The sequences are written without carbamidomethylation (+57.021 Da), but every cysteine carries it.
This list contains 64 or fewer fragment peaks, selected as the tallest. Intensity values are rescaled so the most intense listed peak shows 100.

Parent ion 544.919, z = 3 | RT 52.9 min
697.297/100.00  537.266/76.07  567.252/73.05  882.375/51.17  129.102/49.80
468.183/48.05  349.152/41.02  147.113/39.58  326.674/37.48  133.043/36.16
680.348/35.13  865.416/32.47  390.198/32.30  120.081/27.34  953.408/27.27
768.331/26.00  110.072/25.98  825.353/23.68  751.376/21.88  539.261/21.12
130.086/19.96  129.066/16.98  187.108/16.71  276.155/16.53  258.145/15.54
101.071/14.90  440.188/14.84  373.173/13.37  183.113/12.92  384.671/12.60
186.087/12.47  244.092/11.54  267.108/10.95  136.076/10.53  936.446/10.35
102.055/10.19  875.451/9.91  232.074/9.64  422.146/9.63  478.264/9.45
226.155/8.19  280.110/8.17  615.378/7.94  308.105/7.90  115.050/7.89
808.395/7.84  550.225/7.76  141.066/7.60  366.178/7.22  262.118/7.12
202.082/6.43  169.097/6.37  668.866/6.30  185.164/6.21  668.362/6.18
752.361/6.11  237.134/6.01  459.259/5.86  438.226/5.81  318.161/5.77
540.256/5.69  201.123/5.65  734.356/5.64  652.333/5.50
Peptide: SNEHVLAGGACFNEK (confident)
Modified residues: only the fixed ones
Molecular formula: C68H105N21O24S
Explained intensity: 80%
Backbone bonds with an ion: 12 of 14
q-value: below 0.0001
Taxon: Homo sapiens
Observed mass: 1631.735 Da
Residues the ladder does not order: S1-N2, E3-H4
Fragment assignments:
internal AG-CO	101.071
imm. E	102.055
imm. H	110.072
internal GG	115.050
imm. F	120.081
internal AG	129.066
y1-H2O	129.102
y1-NH3	130.086
imm. C(cam)	133.043
y1	147.113
internal AGG	186.087
b2	202.082
internal AC	232.074
internal HV	237.134
internal NE	244.092
y2-H2O	258.145
internal FN	262.118
internal EH	267.108
y2	276.155
internal CF-CO	280.110
internal CF	308.105
y5++	349.152
internal EHV	366.178
y3-NH3	373.173
y6++	384.671
y3	390.198
internal CFN	422.146
a4	440.188
b4	468.183
y4	537.266
b5-NH3	550.225
b5	567.252
y5	697.297
b7	751.376
y6	768.331
b8	808.395
y7	825.353
b9	865.416
y8	882.375
b10	936.446
y9	953.408

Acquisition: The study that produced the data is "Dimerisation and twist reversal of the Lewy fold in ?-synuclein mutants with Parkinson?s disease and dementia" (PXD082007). Species: Homo sapiens. The sample: material: brain; extract: sarkosyl-insoluble fraction; clinical group: Parkinson's disease; method: label-free LC-MS/MS, Q Exactive Plus. Proteolysis was carried out with trypsin. Fragmentation: HCD.